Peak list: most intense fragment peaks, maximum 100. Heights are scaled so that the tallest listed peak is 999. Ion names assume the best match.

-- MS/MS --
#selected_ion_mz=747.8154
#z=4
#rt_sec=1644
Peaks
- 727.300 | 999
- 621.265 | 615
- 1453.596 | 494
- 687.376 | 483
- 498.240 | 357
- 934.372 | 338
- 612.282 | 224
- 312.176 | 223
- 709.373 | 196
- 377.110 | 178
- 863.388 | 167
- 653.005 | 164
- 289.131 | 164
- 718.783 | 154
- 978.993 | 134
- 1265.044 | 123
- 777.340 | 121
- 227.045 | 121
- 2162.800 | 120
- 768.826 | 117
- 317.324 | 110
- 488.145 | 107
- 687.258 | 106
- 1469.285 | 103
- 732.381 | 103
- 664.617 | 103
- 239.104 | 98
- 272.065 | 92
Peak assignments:
* 289.13 = internal C(cam)K
* 312.18 = y2+
* 377.11 = internal C(cam)TD
* 498.24 = y4+
* 612.28 = y5+
* 621.27 = y10++
* 718.78 = y12-NH3++
* 727.30 = y12++
* 863.39 = y7+
* 1453.60 = y12+
Plausible peptides:
- GIQC(cam)TDVDEC(cam)KEVPDAC(cam)FNHNGEHR isolated at M+1: 0.85
Elemental formula: C120H183N39O45S3; Monoisotopic mass: 2986.2392 Da; Explained intensity: 57%; Protein match: Thrombospondin-1 (THBS1, P07996); Location: 583-607; Organism: Homo sapiens; Order not fixed by the main ion series: G1-V13, P14-D15, A16-F18, N19-H20, G22-E23, H24-R25

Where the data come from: The sample was taken from Homo sapiens. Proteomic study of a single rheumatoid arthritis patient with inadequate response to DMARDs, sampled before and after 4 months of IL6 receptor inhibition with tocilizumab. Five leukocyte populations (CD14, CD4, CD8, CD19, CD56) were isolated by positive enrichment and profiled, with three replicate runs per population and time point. Sample details: clinical group: rheumatoid arthritis; material: CD56+ NK cells; treatment: tocilizumab; time: 4 months; method: LC-MS/MS Q Exactive. Fragmentation was done with HCD.